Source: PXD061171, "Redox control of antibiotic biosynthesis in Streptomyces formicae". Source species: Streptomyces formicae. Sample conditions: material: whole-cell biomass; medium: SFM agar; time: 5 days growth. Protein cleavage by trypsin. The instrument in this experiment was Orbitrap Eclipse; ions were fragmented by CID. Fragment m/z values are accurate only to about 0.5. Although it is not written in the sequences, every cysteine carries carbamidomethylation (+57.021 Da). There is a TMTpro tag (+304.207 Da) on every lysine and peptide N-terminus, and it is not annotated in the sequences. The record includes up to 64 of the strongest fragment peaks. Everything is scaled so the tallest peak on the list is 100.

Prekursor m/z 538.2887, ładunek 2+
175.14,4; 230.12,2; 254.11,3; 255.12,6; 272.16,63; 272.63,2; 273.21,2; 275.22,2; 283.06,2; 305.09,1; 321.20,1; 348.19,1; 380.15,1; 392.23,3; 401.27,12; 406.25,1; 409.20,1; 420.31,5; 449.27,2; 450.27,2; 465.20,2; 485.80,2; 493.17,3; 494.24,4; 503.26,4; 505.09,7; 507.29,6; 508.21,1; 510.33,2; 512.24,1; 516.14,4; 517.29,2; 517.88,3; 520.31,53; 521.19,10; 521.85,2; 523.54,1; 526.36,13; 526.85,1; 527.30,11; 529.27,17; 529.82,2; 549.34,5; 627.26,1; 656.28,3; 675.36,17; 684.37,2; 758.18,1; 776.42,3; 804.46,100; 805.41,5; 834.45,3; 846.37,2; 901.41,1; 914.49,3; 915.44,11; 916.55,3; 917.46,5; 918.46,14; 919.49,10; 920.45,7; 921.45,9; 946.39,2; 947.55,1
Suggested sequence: SGPEEPR [near certain, 99%]
Modified residues: only the fixed ones
Elemental formula: C39[13C]7H75N11[15N]2O16
Calculated monoisotopic mass: 1074.5630 Da
Error: -0.2 ppm
Intensity explained: 49%
Backbone bonds with an ion: 5 of 6
Neutral mass: 1074.563 Da
Fragment ions:
175.14,4 y1; 230.12,2 ?; 254.11,3 y2-H2O; 255.12,6 y2-NH3; 272.16,63 y2; 272.63,2 ?; 273.21,2 ?; 275.22,2 ?; 283.06,2 ?; 305.09,1 ?; 321.20,1 ?; 348.19,1 ?; 380.15,1 ?; 392.23,3 b1; 401.27,12 y3; 406.25,1 ?; 409.20,1 ?; 420.31,5 ?; 449.27,2 b2; 450.27,2 ?; 465.20,2 ?; 485.80,2 ?; 493.17,3 ?; 494.24,4 ?; 503.26,4 ?; 505.09,7 ?; 507.29,6 ?; 508.21,1 ?; 510.33,2 ?; 512.24,1 ?; 516.14,4 ?; 517.29,2 ?; 517.88,3 ?; 520.31,53 ?; 521.19,10 ?; 521.85,2 ?; 523.54,1 ?; 526.36,13 ?; 526.85,1 ?; 527.30,11 ?; 529.27,17 precursor-H2O++; 529.82,2 ?; 549.34,5 ?; 627.26,1 ?; 656.28,3 ?; 675.36,17 b4; 684.37,2 ?; 758.18,1 ?; 776.42,3 a5; 804.46,100 b5; 805.41,5 b5 13C; 834.45,3 ?; 846.37,2 ?; 901.41,1 ?; 914.49,3 ?; 915.44,11 ?; 916.55,3 ?; 917.46,5 ?; 918.46,14 ?; 919.49,10 ?; 920.45,7 ?; 921.45,9 ?; 946.39,2 ?; 947.55,1 ?